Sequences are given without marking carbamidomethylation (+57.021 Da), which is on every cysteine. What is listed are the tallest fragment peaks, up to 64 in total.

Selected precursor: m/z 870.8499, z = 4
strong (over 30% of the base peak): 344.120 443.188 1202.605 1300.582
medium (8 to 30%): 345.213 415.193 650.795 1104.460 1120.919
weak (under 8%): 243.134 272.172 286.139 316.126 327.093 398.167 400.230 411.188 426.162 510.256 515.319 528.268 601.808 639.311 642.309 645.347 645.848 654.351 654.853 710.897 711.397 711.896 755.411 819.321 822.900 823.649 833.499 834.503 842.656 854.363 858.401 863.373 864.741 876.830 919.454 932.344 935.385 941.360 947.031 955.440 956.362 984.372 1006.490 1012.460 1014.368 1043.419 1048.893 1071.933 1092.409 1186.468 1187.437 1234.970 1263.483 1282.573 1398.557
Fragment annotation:
400.230,y3+
819.321,y12++
876.830,y13++
984.372,y15++
1048.893,y16++
1092.409,y17++
1120.919,y18++
1234.970,y20++
823.649,y20+++
1263.483,y21++
842.656,y21+++
947.031,y24+++
243.134,b2+
528.268,b5+
642.309,b6+
955.440,b9+
1012.460,b10+
932.344,y14-NH3++
935.385,y15-H3PO4++
1043.419,y17-H3PO4++
1071.933,y18-H3PO4++
411.188,b4-H2O+
510.256,b5-H2O+
286.139,int. GEV
Top candidate: EIGEVNPSEGPMGSESQDDYDNYERDS[+79.9663]PQR, very likely, 90%
Precursor mass error: -0.8 ppm | Matched intensity: 23% | From protein: SUPPRESSOR-OF-WHITE-APRICOT/SURP RNA-binding domain containing protein 1 (SWAP1, O49570) | Protein's organism: Arabidopsis thaliana | Precursor neutral mass: 3479.370 Da

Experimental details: Species: Arabidopsis thaliana. Conditions of this sample: strain: Col-0; genotype: wild type; material: root; treatment: abscisic acid (ABA); dose: 50 µM; time: 0 min; extract: phosphopeptide enrichment (HAMMOC). Digest: trypsin. Instrument used: Q Exactive. Fragmentation used: HCD.